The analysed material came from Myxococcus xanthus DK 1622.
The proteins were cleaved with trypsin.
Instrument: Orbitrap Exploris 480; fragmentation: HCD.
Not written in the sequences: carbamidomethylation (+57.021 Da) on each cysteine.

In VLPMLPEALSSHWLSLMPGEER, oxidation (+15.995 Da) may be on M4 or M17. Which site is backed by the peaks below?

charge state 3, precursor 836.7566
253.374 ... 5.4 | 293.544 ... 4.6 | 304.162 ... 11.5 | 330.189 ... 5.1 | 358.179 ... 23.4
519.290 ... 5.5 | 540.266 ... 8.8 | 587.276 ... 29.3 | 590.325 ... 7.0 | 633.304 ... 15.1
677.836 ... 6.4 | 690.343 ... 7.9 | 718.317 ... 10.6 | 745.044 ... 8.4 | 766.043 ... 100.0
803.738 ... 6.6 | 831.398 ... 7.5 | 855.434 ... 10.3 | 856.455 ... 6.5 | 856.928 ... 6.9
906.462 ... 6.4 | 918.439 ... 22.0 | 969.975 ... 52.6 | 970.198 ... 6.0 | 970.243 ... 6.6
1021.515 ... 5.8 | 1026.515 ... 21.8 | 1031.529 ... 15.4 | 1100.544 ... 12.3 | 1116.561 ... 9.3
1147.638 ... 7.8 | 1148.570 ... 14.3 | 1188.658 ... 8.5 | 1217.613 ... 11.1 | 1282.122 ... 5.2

The observation of y8 at 918.439, y17(2+) at 969.975 and y18(2+) at 1026.515 is consistent with M4 and inconsistent with M17. M4 is the site: VLPM[+15.9949]LPEALSSHWLSLMPGEER.

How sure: 0.99
Ion assignments:
- 304.162: y2
- 358.179: internal LPM[+15.9949]
- 587.276: y5
- 677.836: y11(2+)
- 718.317: y6
- 766.043: y20(3+)
- 803.738: y21(3+)
- 831.398: y7
- 856.928: y15(2+)
- 918.439: y8
- 969.975: y17(2+)
- 1026.515: y18(2+)
- 1031.529: y9
- 1116.561: y20-CH4SO(2+)
- 1148.570: y20(2+)
- 1217.613: y10